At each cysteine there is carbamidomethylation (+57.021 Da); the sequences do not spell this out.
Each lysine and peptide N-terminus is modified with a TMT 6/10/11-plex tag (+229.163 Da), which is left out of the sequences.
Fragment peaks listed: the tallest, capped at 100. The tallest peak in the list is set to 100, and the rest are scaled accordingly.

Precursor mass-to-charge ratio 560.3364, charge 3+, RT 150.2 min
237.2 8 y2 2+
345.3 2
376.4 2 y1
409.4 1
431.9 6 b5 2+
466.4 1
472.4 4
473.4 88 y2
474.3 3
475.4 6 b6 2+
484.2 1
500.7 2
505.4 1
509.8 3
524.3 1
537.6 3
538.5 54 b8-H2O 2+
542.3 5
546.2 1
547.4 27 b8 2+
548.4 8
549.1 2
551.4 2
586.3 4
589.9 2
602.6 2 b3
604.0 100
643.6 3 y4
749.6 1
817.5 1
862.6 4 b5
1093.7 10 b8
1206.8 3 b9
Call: MLQFISSGLPK (very strong, 99%)
Precursor error: -1.2 ppm
Intensity explained: 59%
Bond coverage: 7 of 10
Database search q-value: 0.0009
Protein match: Aconitate hydratase, mitochondrial (Aco2, Q99KI0)
Precursor neutral mass: 1677.987 Da
Specificity: one end was not made by the enzyme
Residues whose order the peaks leave open: M1-Q3, F4-I5

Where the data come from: The sample originates from Mus musculus. Whole hearts lysed in SDS buffer, reduced/alkylated, methanol/chloroform precipitated, Lys-C/trypsin digested, TMT 10-plex labelled, basic reversed-phase fractionated into 24 fractions, LC-MS/MS on Orbitrap Fusion. Sample details: strain: Diversity Outbred; material: heart; mixed in run: 10 mice of ages 6, 12 and 18 months, both sexes. Proteins were subjected to digestion with trypsin. Fragmentation: CID; instrument: Orbitrap Fusion. Fragment tolerance: 0.5 m/z.